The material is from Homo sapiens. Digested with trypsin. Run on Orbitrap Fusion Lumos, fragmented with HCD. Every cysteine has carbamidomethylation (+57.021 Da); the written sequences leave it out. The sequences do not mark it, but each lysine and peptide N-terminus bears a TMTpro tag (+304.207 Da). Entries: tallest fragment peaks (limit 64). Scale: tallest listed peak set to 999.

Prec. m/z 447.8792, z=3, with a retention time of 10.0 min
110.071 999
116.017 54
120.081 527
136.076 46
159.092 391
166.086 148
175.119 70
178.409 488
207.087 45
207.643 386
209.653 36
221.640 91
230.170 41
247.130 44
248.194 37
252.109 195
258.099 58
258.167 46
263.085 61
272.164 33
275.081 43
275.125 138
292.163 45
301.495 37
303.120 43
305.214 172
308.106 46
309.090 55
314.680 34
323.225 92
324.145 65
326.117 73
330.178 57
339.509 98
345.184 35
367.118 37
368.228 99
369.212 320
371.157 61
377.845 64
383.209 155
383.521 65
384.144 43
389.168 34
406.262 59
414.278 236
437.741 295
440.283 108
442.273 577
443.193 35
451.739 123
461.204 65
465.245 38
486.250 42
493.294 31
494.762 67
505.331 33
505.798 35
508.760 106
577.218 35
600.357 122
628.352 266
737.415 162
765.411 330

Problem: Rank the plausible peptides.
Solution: HWHHNCF (prob. 95%)

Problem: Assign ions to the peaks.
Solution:
ion	m/z
immonium H	110.07
immonium F	120.08
immonium W	159.09
y1	166.09
b1(2+)	221.64
int. HH-CO	247.13
int. HN	252.11
int. NC	275.08
int. HH	275.13
whole tag	305.21
y2-H2O	308.11
b2(2+)	314.68
int. WH	324.15
y2	326.12
b3(2+)	383.21
int. HHN	389.17
a1	414.28
b1	442.27
b4(2+)	451.74
int. WHH	461.20
b5(2+)	508.76
y4	577.22
a2	600.36
b2	628.35
a3	737.42
b3	765.41

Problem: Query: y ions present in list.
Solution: y1, y2 and y4.

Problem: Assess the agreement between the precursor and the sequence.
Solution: Calculated m/z: 447.8792; error: 0.0 ppm.